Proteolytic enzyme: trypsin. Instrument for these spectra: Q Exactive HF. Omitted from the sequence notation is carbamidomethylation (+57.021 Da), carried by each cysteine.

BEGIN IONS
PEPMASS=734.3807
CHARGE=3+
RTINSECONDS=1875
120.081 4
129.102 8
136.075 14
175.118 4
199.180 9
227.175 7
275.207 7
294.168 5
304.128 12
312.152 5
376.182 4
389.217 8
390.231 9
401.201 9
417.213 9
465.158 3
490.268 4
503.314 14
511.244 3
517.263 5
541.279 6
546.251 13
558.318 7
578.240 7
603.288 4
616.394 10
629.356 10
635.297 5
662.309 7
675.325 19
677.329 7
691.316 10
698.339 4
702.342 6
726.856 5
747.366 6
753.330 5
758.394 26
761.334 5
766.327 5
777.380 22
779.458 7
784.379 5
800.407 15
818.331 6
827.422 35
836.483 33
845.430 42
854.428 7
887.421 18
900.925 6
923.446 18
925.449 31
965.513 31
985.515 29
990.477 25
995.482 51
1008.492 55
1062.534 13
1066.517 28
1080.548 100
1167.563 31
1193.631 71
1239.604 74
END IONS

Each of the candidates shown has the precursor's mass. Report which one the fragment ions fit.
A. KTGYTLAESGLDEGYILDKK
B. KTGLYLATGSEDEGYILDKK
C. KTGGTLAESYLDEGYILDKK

KTGGTLAESYLDEGYILDKK, candidate C. Matched b and y ions by option: 10 for A, 9 for B and 14 for C.

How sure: very high, 99%
Identified fragments: y1-H2O (129.102), Y immonium (136.075), internal IL-CO (199.180), internal IL (227.175), y2 (275.207), y3 (390.231), internal LAES (401.201), internal DEGY (465.158), y4 (503.314), b6 (558.318), y5 (616.394), b7 (629.356), b8 (758.394), y6 (779.458), b9-H2O (827.422), y7 (836.483), b9 (845.430), y8 (965.513), b10-H2O (990.477), b10 (1008.492), y9-H2O (1062.534), y9 (1080.548), y10 (1193.631)